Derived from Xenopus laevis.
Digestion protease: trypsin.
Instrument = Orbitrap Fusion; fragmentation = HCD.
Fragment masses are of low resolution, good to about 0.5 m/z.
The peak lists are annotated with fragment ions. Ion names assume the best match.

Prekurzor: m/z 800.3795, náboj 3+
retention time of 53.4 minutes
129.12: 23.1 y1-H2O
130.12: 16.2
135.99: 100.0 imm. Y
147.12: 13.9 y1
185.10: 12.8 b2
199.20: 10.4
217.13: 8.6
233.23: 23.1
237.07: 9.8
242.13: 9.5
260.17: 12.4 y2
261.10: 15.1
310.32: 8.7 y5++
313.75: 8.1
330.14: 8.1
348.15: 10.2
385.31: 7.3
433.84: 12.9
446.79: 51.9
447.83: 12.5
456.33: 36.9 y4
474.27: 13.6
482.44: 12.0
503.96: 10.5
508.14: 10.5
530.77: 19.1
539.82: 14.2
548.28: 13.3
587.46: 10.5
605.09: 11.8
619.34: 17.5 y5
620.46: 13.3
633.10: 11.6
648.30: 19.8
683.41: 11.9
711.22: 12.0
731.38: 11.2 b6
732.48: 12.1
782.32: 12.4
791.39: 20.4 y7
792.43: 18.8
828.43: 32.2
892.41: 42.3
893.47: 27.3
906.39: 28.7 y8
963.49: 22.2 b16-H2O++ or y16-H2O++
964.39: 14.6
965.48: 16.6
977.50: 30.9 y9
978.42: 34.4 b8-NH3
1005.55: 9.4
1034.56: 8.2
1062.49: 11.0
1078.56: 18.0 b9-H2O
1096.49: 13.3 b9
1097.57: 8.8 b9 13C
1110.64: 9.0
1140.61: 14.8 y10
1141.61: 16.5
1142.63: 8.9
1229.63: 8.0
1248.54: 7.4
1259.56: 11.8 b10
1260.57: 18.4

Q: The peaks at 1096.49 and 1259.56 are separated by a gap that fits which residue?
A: The distance between the peaks is 163.07, which fits the residue mass of tyrosine (Y), 163.06.

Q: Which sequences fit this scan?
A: IARDM(+15.99)QYTTYYADGDYPVIK (0.99)

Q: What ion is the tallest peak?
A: m/z 135.99 is labelled imm. Y, which refers to the immonium ion of tyrosine.